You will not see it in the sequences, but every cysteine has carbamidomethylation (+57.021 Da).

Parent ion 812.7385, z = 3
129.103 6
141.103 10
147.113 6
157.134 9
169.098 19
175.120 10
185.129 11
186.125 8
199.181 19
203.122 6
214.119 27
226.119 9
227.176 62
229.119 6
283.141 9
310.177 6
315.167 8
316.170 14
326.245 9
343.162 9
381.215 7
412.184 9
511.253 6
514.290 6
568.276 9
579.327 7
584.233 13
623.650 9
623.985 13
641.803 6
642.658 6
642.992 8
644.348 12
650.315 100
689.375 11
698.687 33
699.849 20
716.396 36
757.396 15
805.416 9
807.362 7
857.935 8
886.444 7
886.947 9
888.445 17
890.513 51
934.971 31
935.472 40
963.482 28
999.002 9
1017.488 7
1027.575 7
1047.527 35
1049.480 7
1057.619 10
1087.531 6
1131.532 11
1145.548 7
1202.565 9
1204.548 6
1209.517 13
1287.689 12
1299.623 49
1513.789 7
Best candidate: GGVEPAGPGGGSPEPYHPTLGIYAR
ID confidence: 99%
Mass error: +2.7 ppm; Share of listed intensity explained: 38%
Marked peaks: 175.120 y1; 579.327 y5; 890.513 y8; 1027.575 y9; 514.290 y9++; 1287.689 y11; 644.348 y11++; 1513.789 y13; 757.396 y13++; 857.935 y16++; 886.444 y17++; 934.971 y18++; 963.482 y19++; 999.002 y20++; 1047.527 y21++; 214.119 b3; 343.162 b4; 511.253 b6; 568.276 b7; 186.125 a3; 315.167 a4; 226.119 int(PAG); 283.141 int(AGPG); 886.947 y17++ 13C; 935.472 y18++ 13C

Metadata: Sample from Homo sapiens. Sample conditions: strain: A375 melanoma cell line; material: cells; extract: streptavidin enrichment of biotinylated proteins. Digestion was done with trypsin. Fragmentation: HCD; instrument: Q Exactive.